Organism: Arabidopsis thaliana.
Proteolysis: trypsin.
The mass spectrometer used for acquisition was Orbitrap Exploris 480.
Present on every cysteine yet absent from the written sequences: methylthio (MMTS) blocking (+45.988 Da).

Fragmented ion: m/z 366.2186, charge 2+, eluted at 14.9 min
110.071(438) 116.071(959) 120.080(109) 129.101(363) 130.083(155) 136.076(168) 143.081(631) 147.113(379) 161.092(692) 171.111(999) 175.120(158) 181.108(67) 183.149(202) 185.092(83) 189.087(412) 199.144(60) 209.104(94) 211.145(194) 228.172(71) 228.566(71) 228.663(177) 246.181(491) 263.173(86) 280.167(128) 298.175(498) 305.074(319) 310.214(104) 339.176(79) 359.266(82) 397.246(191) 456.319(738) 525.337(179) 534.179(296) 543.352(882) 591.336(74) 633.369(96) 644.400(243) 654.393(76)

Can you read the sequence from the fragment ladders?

The precursor at m/z 366.2186, charge 2+, has a neutral mass of 730.423 Da.

y ladder from the C-terminus, baseline water + proton = 19.018:
y1 147.113: +128.095 = K
y2 246.181: +99.068 = V
y3 359.266: +113.085 = L/I
y4 456.319: +97.053 = P
y5 543.352: +87.033 = S
y6 644.400: +101.048 = T
Delta mass, final y ion to intact peptide (MH+): 87.03 = S

The assignment is STSPIVK, and calculation gives its mass as 730.423 Da. Note that the steps do not separate L from I.

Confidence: 99%
Peak identities: 129.101 y1-H2O; 147.113 y1; 161.092 a2; 189.087 b2; 228.172 y2-H2O; 228.663 y4++; 246.181 y2; 263.173 y5-H2O++; 280.167 internal SPI-H2O; 298.175 internal SPI; 310.214 internal PIV; 359.266 y3; 397.246 internal SPIV; 456.319 y4; 525.337 y5-H2O; 543.352 y5; 644.400 y6